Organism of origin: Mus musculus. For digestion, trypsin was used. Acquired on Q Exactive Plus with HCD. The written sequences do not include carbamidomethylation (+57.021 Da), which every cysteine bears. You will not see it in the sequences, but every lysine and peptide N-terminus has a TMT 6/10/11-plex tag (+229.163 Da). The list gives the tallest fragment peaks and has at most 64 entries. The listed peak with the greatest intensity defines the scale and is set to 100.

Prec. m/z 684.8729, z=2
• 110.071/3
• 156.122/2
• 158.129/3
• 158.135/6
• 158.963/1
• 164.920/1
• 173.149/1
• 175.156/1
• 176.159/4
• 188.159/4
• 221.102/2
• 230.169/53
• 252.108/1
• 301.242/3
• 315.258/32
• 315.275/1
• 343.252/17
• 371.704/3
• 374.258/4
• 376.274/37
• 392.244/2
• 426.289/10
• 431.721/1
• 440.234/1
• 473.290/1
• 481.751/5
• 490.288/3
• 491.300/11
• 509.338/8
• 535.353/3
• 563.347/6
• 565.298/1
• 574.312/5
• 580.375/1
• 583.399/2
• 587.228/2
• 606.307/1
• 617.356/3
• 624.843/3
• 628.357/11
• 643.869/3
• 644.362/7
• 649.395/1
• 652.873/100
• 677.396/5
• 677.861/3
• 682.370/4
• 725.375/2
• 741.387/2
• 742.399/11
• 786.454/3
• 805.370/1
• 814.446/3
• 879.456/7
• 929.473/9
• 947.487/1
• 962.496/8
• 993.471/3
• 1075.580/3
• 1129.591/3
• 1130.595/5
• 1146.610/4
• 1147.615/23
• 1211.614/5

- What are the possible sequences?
  1. IM[+15.9949]HNHDK	high

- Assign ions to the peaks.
  * 110.07 = Imm-H
* 230.17 = cleaved tag
* 315.26 = a1
* 343.25 = b1
* 371.70 = y4++
* 376.27 = y1
* 426.29 = b2-CH4SO
* 431.72 = y5-NH3++
* 440.23 = y5++
* 473.29 = y2-H2O
* 490.29 = b2
* 491.30 = y2
* 563.35 = b3-CH4SO
* 628.36 = y3
* 652.87 = precursor-CH4SO++
* 725.38 = y4-NH3
* 741.39 = b4
* 742.40 = y4
* 814.45 = b5-CH4SO
* 879.46 = y5
* 929.47 = b6-CH4SO
* 962.50 = y6-CH4SO
* 993.47 = b6

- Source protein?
  Phosphatidylinositol 3-kinase regulatory subunit alpha (Pik3r1, P26450), residues 524 to 530.

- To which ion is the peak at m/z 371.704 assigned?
  Peak at m/z 371.704, assigned y4++: the last 4 residues (NHDK), charge 2+.

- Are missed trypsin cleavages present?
  None present.

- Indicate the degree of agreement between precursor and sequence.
  Theoretical m/z 684.8766; mass error -5.3 ppm.